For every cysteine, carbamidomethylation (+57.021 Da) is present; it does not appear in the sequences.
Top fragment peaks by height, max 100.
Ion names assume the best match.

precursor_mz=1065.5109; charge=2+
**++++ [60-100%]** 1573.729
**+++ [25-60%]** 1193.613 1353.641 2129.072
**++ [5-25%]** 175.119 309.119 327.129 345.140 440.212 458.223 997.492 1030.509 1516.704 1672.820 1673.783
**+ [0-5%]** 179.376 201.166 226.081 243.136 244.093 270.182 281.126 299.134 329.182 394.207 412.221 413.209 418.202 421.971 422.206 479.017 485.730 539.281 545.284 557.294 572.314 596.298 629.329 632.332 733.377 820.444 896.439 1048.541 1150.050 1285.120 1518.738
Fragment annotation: 175.119 = y1 | 418.202 = y3 | 632.332 = y5 | 733.377 = y6 | 896.439 = y7 | 997.492 = y8 | 1193.613 = y10 | 1353.641 = y11 | 1516.704 = y12 | 1573.729 = y13 | 1672.820 = y14 | 244.093 = b2 | 345.140 = b3 | 458.223 = b4 | 557.294 = b5 | 226.081 = b2-H2O | 327.129 = b3-H2O | 440.212 = b4-H2O | 539.281 = b5-H2O | 596.298 = b6-H2O | 270.182 = int(LVG) | 329.182 = int(NTL)
Top candidate: ENTLVGYCPVTYTTLNER
Confidence: 99%
Chemical formula: C92H144N24O32S
Share of listed intensity explained: 78%
Protein match: Vitellogenin (NEMVEDRAFT_v1g205229, A7S177)
Position in protein: 228-245
Species: Nematostella vectensis
Specificity: one end was not made by the enzyme

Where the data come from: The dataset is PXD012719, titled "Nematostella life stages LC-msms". Organism(s): Nematostella vectensis. Peptides were generated by digestion with trypsin. Acquisition was done on Q Exactive. The peak lists were processed by MaxQuant, which moves fragments of known charge to their 1+ m/z.